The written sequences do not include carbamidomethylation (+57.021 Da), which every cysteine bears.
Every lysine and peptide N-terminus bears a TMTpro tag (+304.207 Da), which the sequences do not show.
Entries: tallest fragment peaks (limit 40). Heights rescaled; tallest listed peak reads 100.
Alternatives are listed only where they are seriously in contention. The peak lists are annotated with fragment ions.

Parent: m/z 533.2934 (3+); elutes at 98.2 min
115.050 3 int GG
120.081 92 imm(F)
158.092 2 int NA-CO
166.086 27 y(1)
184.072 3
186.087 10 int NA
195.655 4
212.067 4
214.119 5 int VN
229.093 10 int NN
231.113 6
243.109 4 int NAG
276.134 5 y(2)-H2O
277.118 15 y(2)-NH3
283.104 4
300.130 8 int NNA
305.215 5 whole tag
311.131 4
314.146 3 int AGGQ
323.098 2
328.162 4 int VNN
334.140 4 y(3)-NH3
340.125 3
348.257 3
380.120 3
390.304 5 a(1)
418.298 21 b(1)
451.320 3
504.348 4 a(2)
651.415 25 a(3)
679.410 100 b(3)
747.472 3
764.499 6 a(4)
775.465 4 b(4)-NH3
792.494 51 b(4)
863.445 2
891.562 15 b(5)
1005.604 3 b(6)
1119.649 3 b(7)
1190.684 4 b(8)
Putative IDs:
1. INFLVNNAGGQF: confident, 99%
Chemical formula: C67[13C]7H113N17[15N]2O20
Theoretical neutral mass: 1596.8585 Da
Matched intensity: 91%
Bonds covered: 8 of 11
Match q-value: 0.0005
Protein: Peroxisomal trans-2-enoyl-CoA reductase (Pecr, Q9WVK3)
Taxon: Rattus norvegicus
Measured neutral mass: 1596.858 Da
Cleavage: one end was not made by the enzyme
Residues whose order the peaks leave open: N2-F3, G9-Q11

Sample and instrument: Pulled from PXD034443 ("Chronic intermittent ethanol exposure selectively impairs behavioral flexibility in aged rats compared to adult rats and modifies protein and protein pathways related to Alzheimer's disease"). This one is from Rattus norvegicus. Digestion of the proteins employed trypsin. Run on Q Exactive HF.